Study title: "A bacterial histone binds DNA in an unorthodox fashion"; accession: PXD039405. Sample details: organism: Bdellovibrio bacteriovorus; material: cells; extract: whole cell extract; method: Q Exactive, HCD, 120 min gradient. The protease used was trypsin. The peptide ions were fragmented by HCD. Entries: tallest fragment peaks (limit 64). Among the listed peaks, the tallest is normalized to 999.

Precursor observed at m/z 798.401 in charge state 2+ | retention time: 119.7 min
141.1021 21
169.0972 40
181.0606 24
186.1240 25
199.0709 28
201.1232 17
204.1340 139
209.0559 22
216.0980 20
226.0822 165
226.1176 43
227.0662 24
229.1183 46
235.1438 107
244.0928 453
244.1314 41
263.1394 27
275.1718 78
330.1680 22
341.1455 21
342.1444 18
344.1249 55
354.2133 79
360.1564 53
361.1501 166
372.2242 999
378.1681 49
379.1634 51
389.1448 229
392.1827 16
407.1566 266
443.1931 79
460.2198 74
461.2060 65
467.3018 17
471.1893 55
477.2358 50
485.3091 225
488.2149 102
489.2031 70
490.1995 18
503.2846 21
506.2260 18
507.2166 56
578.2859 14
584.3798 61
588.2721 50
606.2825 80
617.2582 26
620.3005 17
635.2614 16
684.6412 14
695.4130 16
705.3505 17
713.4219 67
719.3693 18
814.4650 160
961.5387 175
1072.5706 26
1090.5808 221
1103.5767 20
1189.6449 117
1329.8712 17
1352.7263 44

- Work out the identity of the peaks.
  204.1340 -> y2 +GK | 275.1718 -> y3 +A | 372.2242 -> y4 +P | 485.3091 -> y5 +L | 584.3798 -> y6 +V | 713.4219 -> y7 +E | 814.4650 -> y8 +T | 961.5387 -> y9 +F | 1090.5808 -> y10 +E | 1189.6449 -> y11 +V | 1352.7263 -> y12 +Y | 244.0928 -> b2 +EN | 407.1566 -> b3 +Y | 506.2260 -> b4 +V | 635.2614 -> b5 +E | 186.1240 -> y2-18 | 354.2133 -> y4-18 | 695.4130 -> y7-18 | 1072.5706 -> y10-18 | 226.0822 -> b2-18 | 227.0662 -> b2-17 | 389.1448 -> b3-18 | 488.2149 -> b4-18 | 489.2031 -> b4-17 | 617.2582 -> b5-18 | 216.0980 -> a2 | 379.1634 -> a3 | 141.1021 -> PA-28 internal | 169.0972 -> PA internal | 201.1232 -> VE-28 internal | 226.1176 -> PAG internal | 229.1183 -> VE internal | 235.1438 -> YV-28 internal | 263.1394 -> YV internal | 330.1680 -> TEV internal | 360.1564 -> EFT-18 internal | 378.1681 -> EFT internal | 392.1827 -> YVE internal | 477.2358 -> VEFT internal

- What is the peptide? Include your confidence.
  ENYVEFTEVLPAGK (99%)

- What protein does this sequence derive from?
  Signal peptidase I (lepB, Q6MPK1, Bdellovibrio bacteriovorus), residues 157 to 170.

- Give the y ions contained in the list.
  y2, y3, y4, y5, y6, y7, y8, y9, y10, y11 and y12.